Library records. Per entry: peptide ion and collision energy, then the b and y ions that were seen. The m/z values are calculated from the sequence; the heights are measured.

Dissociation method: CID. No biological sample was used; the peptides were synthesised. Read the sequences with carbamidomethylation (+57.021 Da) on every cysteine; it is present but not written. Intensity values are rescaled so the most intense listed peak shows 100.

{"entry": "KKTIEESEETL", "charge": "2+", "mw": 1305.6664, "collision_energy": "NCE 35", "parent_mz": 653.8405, "peak_list": [[233.15, 11, "y2"], [257.20, 5, "b2"], [300.69, 1, "b5^2"], [358.24, 2, "b3"], [362.19, 2, "y3"], [365.21, 1, "b6^2"], [471.33, 13, "b4"], [491.23, 2, "y4"], [578.27, 4, "y5"], [588.29, 100, "b10^2"], [600.37, 20, "b5"], [707.31, 5, "y6"], [729.41, 29, "b6"], [816.45, 11, "b7"], [836.35, 6, "y7"], [945.49, 26, "b8"], [949.44, 2, "y8"], [1050.48, 2, "y9"], [1074.53, 53, "b9"], [1175.58, 6, "b10"], [1178.58, 6, "y10"]]}

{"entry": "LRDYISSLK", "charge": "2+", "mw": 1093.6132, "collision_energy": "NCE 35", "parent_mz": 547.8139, "peak_list": [[260.20, 16, "y2"], [270.19, 13, "b2"], [274.18, 4, "y5^2"], [331.19, 4, "b5^2"], [347.23, 14, "y3"], [385.22, 23, "b3"], [418.22, 4, "b7^2"], [434.26, 29, "y4"], [491.27, 18, "y8^2"], [661.37, 30, "b5"], [710.41, 13, "y6"], [748.40, 14, "b6"], [825.44, 19, "y7"], [835.43, 64, "b7"], [948.51, 100, "b8"], [981.54, 2, "y8"]]}

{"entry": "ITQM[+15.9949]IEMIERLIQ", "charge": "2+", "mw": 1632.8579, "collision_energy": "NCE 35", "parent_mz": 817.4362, "peak_list": [[260.16, 3, "y2"], [343.20, 1, "b3"], [373.24, 3, "y3"], [386.24, 1, "y6^2"], [451.76, 1, "y7^2"], [490.23, 2, "b4"], [516.28, 1, "y8^2"], [529.35, 8, "y4"], [572.82, 1, "y9^2"], [603.32, 3, "b5"], [631.32, 38, "b10^2"], [646.34, 2, "y10^2"], [658.39, 10, "y5"], [687.86, 100, "b11^2"], [710.37, 4, "y11^2"], [732.36, 3, "b6"], [744.40, 43, "b12^2"], [771.47, 9, "y6"], [863.40, 3, "b7"], [902.51, 6, "y7"], [976.48, 5, "b8"], [1031.56, 9, "y8"], [1105.53, 5, "b9"], [1144.64, 2, "y9"], [1261.63, 8, "b10"], [1291.67, 2, "y10"], [1374.71, 19, "b11"], [1419.73, 1, "y11"], [1487.80, 27, "b12"]]}